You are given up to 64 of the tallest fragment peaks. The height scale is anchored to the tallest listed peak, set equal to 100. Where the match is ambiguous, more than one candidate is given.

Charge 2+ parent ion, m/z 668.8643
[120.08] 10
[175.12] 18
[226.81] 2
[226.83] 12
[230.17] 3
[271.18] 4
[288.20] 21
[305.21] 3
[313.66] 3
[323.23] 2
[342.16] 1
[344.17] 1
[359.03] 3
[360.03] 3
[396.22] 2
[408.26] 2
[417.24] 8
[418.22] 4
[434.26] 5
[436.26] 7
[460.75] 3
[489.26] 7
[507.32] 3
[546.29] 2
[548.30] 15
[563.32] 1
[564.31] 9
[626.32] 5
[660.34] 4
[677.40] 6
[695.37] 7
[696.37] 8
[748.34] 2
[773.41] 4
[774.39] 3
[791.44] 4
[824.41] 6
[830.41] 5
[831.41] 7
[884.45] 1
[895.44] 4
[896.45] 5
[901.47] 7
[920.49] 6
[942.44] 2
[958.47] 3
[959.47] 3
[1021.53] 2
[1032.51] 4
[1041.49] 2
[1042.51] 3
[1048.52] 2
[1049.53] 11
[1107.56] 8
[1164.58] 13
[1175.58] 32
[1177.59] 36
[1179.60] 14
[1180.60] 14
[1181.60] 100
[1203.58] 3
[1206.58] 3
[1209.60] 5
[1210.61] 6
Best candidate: (+304.21)-MQLNEELR - confident
Modifications: a TMTpro tag on the N-terminus | Calculated mass: 1335.7141 Da | Precursor mass error: -0.1 ppm | Bond coverage: 7 of 7 | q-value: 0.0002 | Order taken from the database: none
Annotated peaks:
[120.08] 10 unknown
[175.12] 18 y(1)
[226.81] 2 unknown
[226.83] 12 unknown
[230.17] 3 unknown
[271.18] 4 y(2)-NH3
[288.20] 21 y(2)
[305.21] 3 cleaved tag
[313.66] 3 unknown
[323.23] 2 unknown
[342.16] 1 unknown
[344.17] 1 unknown
[359.03] 3 unknown
[360.03] 3 unknown
[396.22] 2 unknown
[408.26] 2 a(1)
[417.24] 8 y(3)
[418.22] 4 unknown
[434.26] 5 unknown
[436.26] 7 b(1)
[460.75] 3 unknown
[489.26] 7 unknown
[507.32] 3 unknown
[546.29] 2 y(4)
[548.30] 15 unknown
[563.32] 1 unknown
[564.31] 9 b(2)
[626.32] 5 unknown
[660.34] 4 y(5)
[677.40] 6 b(3)
[695.37] 7 unknown
[696.37] 8 unknown
[748.34] 2 unknown
[773.41] 4 y(6)
[774.39] 3 unknown
[791.44] 4 b(4)
[824.41] 6 unknown
[830.41] 5 unknown
[831.41] 7 unknown
[884.45] 1 y(7)-NH3
[895.44] 4 unknown
[896.45] 5 unknown
[901.47] 7 y(7)
[920.49] 6 b(5)
[942.44] 2 unknown
[958.47] 3 unknown
[959.47] 3 unknown
[1021.53] 2 a(6)
[1032.51] 4 b(6)-NH3
[1041.49] 2 unknown
[1042.51] 3 unknown
[1048.52] 2 unknown
[1049.53] 11 b(6)
[1107.56] 8 unknown
[1164.58] 13 unknown
[1175.58] 32 unknown
[1177.59] 36 unknown
[1179.60] 14 unknown
[1180.60] 14 unknown
[1181.60] 100 unknown
[1203.58] 3 unknown
[1206.58] 3 unknown
[1209.60] 5 unknown
[1210.61] 6 unknown
Further peaks fit a co-eluting peptide: (+304.21)-ENFEAM(+15.99)QGFHAGWR, 3+, precursor 667.32. Ions: y(3) 418.22, y(4) 489.26, b(2) 548.30, y(5) 626.32, b(3) 695.37, b(4) 824.41, y(7) 830.41, b(5) 895.44, y(8) 958.47

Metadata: The enzyme used for digestion was trypsin. Run on Orbitrap Fusion Lumos.